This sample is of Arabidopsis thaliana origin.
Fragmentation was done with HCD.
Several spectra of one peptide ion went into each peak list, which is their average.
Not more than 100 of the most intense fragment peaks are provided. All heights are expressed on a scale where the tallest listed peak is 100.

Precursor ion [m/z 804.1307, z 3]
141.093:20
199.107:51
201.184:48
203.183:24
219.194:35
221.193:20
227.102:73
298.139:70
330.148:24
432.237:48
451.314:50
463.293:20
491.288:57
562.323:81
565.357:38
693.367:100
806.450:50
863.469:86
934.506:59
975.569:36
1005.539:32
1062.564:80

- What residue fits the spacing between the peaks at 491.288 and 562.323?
  gap=71.035; residue=alanine (A); residue mass=71.037

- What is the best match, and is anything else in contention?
  (itraq8)-WAMLGAAGFIIPEALNK(itraq8) 0.99

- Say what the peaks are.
  int. PE-28	199.107
int. PE	227.102
int. PEA	298.139
y1	451.314
a1	463.293
b1	491.288
b2	562.323
y2	565.357
b3	693.367
b4	806.450
b5	863.469
b6	934.506
y6	975.569
b7	1005.539
b8	1062.564

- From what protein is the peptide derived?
  Chlorophyll a-b binding protein CP26, chloroplastic (LHCB5, Q9XF89), residues 120 to 136.

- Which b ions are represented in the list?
  b1, b2, b3, b4, b5, b6, b7 and b8.

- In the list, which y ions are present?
  y1, y2 and y6.